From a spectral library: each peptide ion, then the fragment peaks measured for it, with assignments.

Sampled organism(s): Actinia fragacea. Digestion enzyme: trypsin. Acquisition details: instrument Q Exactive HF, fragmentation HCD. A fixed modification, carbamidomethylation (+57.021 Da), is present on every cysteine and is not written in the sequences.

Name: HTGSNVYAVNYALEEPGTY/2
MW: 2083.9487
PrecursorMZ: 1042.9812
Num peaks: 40
129.102 5
131.082 8 internal TG-CO
136.076 12 immonium Y
155.082 15 internal PG
159.076 9 internal TG
182.081 9 y1
210.224 5
210.236 6
228.135 8
238.119 6 internal PGT-H2O
256.129 34 internal PGT
256.143 4
259.093 5 internal EE
265.118 15 y2-H2O
271.140 9
283.129 16 y2
322.140 9 y3-H2O
340.151 8 y3
349.151 6 internal NYA
367.162 14
419.193 35 y4-H2O
437.203 100 y4
566.244 6 y5
568.281 6 a6
596.276 9 b6
603.777 9 b11²⁺
639.302 10 b12²⁺
759.339 8 b7
812.367 4 b8-H2O
830.375 16 b8
873.428 7
911.432 4 b9-H2O
929.446 26 b9
1206.546 10 b11
1277.586 14 b12
1390.674 13 b13
1519.715 14 b14
1631.736 5 b15-NH3
1648.756 19 b15
1649.761 31 b15+i
Assignment confidence: almost certain

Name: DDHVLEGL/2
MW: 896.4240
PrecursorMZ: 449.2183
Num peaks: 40
101.071 13
102.055 33 immonium E
110.071 39 immonium H
120.080 47
127.050 47
129.102 43
132.101 74 y1
136.075 25
143.117 51
145.060 21
147.112 14
156.076 51
157.096 12
159.091 29
169.096 10
171.112 12 y2-H2O
173.055 29
174.053 17
175.118 27
185.128 12
189.122 55 y2
197.127 17
201.122 27
215.138 29
217.117 27
269.159 22
296.159 20
314.169 52
322.186 16
340.123 12 a3
350.107 20 b3-H2O
368.118 100 b3
383.190 12
393.222 50
439.192 17 a4
467.185 70 b4
580.270 27 b5
594.262 20
611.290 47
724.373 22
Assignment confidence: almost certain